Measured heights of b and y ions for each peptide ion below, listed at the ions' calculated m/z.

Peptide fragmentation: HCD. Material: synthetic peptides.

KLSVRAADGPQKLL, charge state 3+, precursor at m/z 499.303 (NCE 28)
132.102	105	y1+
242.186	105	b2+
245.186	421	y2+
373.281	105	y3+
421.248	316	b8++
449.759	158	b9++
498.285	210	b10++
562.315	999	b11++
626.362	736	b12++
627.862	789	y12++
655.414	158	y6+
682.904	105	b13++
684.404	683	y13++
841.478	53	y8+
1123.622	53	b11+

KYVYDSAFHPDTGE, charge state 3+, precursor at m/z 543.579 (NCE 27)
148.060	999	y1+
205.082	290	y2+
292.166	60	b2+
306.130	20	y3+
378.682	20	b6++
391.234	110	b3+
518.209	70	y5+
554.297	70	b4+
556.264	80	b9++
655.268	40	y6+
662.304	220	b11++
669.324	120	b5+
712.828	240	b12++
741.338	659	b13++
756.356	80	b6+
802.337	70	y7+
827.393	50	b7+
960.406	20	y9+
974.462	40	b8+
1111.521	130	b9+

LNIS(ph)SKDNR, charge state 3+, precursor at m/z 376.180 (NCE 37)
175.119	180	y1+
228.134	50	b2+
266.646	30	y4++
289.162	999	y2+
310.162	30	y5++
404.189	370	y3+
532.284	120	y4+
619.316	170	y5+

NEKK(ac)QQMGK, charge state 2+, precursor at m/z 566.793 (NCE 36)
147.113	679	y1+
204.134	979	y2+
244.093	120	b2+
335.175	549	y3+
445.250	909	y7++
463.233	160	y4+
509.771	100	y8++
542.293	170	b4+
591.292	460	y5+
761.397	999	y6+
889.492	669	y7+

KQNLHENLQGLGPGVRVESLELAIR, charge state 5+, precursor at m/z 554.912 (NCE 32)
175.119	480	y1+
180.124	30	y3++
236.666	110	y4++
257.161	20	b2+
288.203	370	y2+
311.177	30	b5++
359.240	999	y3+
369.196	30	b9+++
371.204	20	b3+
375.698	60	b6++
388.204	40	b10+++
425.898	10	b11+++
432.720	430	b7++
472.324	939	y4+
480.284	190	y13+++
489.262	360	b8++
553.291	320	b9++
581.320	30	b16+++
581.802	839	b10++
593.351	40	y10++
601.367	529	y5+
614.343	30	b17+++
621.347	80	b5+
638.344	210	b11++
642.885	40	y11++
657.357	90	b18+++
666.855	200	b12++
671.396	320	y12++
686.368	140	b19+++
714.451	20	y6+
719.922	549	y13++
748.433	689	y14++
750.389	40	b6+
801.483	30	y7+
833.486	50	y16++
864.432	30	b7+
977.516	60	b8+
985.532	20	b18++
1029.048	70	b19++
1085.590	20	b20++
1150.111	20	b21++
1162.596	20	b10+

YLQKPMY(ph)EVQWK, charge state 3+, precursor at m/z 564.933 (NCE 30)
147.113	130	y1+
277.155	220	b2+
333.192	290	y2+
405.213	30	b3+
461.251	100	y3+
502.719	20	b7++
560.319	130	y4+
567.240	30	b8++
580.746	999	y8++
644.793	330	y9++
689.362	100	y5+
708.823	30	y10++
761.401	30	b6+
765.365	470	y11++
932.391	140	y6+
1063.432	70	y7+
1133.474	30	b8+
1160.485	929	y8+
1232.542	20	b9+
1288.580	30	y9+

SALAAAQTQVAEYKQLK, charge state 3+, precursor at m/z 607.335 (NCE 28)
147.113	110	y1+
159.076	250	b2+
260.197	20	y2+
272.160	350	b3+
343.198	110	b4+
388.255	20	y3+
414.235	20	b5+
440.250	20	y7++
516.350	20	y4+
553.814	20	y9++
604.338	110	y10++
668.367	160	y11++
679.414	60	y5+
703.886	450	y12++
739.404	859	y13++
774.923	999	y14++
808.456	210	y6+
831.465	250	y15++
879.493	170	y7+
978.562	150	y8+
1012.542	20	b11+
1106.620	70	y9+
1207.668	130	y10+